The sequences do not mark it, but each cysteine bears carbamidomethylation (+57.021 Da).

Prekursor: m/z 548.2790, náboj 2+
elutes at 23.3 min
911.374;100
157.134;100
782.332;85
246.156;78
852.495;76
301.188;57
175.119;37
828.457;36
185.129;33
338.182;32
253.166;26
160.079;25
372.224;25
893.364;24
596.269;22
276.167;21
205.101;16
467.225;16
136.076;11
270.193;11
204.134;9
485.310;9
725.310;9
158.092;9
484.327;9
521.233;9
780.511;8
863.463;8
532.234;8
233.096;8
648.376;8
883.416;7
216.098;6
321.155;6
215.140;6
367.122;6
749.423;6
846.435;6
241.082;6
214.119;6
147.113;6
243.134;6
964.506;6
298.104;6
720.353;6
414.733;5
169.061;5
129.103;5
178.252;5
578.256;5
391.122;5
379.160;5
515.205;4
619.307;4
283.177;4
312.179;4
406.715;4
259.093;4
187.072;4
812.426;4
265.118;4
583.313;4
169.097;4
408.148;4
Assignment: MTNTYIAPGK - 0.99
Molecular formula: C48H78N12O15S
Calculated mass: 1094.5430 Da
Precursor error: +0.4 ppm
Share of listed intensity explained: 17%
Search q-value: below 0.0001
Order not shown by the fragments: none
Marked peaks: 129.103 [y1-H2O], 136.076 [imm. Y], 147.113 [y1], 204.134 [y2], 205.101 [a2], 233.096 [b2], 283.177 [y3-H2O], 301.188 [y3], 372.224 [y4], 485.310 [y5], 648.376 [y6], 749.423 [y7], 846.435 [y8-NH3], 863.463 [y8], 964.506 [y9]

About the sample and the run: In terms of species, the sample is from Moorella thermoacetica ATCC 39073. Proteomics of the Moorella thermoacetica-CdS photosynthetic biohybrid system, aiming to clarify electron transport, CO2 fixation and energy production. Sample details: strain: ATCC 39073. The sample was digested using trypsin. Tandem mass spectra were obtained on Orbitrap Fusion Lumos by means of HCD fragmentation.